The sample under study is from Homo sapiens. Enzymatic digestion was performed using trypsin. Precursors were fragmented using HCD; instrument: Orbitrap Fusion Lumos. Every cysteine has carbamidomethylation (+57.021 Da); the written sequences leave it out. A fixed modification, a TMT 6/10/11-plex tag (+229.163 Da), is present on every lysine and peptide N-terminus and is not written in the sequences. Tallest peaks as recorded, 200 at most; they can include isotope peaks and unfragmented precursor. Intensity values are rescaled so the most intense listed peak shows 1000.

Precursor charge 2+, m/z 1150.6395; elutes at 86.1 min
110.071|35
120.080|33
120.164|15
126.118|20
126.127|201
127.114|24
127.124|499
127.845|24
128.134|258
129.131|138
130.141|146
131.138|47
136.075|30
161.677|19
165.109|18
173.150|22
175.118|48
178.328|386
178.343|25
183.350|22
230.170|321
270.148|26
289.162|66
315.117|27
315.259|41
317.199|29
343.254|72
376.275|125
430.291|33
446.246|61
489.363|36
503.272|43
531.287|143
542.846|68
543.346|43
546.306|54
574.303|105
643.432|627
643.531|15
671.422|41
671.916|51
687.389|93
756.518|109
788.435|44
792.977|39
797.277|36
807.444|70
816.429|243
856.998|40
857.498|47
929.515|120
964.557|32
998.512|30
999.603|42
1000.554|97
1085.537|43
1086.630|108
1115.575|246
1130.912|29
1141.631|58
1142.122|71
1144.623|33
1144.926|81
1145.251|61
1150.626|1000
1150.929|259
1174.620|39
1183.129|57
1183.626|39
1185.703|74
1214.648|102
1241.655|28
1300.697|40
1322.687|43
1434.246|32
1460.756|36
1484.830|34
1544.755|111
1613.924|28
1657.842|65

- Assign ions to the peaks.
  376.275 = y1 +K; 489.363 = y2 +L; 643.432 = y4 +PG; 756.518 = y5 +L; 999.603 = y7 +NE; 1086.630 = y8 +S; 1185.703 = y9 +V; 1484.830 = y12 +LAD; 807.444 = y13^2 +E; 317.199 = b1 +S; 446.246 = b2 +E; 503.272 = b3 +G; 574.303 = b4 +A; 687.389 = b5 +L; 816.429 = b6 +E; 929.515 = b7 +L; 1000.554 = b8 +A; 1115.575 = b9 +D; 1214.648 = b10 +V; 1544.755 = b13 +SNE; 1657.842 = b14 +L; 546.306 = a4; 788.435 = a6; 1141.631 = parent-18^2; 230.170 = intact tag; 126.118 = reporter; 126.127 = reporter; 127.124 = reporter; 128.134 = reporter; 129.131 = reporter; 130.141 = reporter; 131.138 = reporter

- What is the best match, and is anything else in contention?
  {"SEGALELADVSNELPGLK": 0.99}

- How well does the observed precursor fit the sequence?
  Calculated m/z 1150.6411 implies an error of -1.4 ppm.

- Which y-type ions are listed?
  y1, y2, y4, y5, y7, y8, y9, y12 and y13.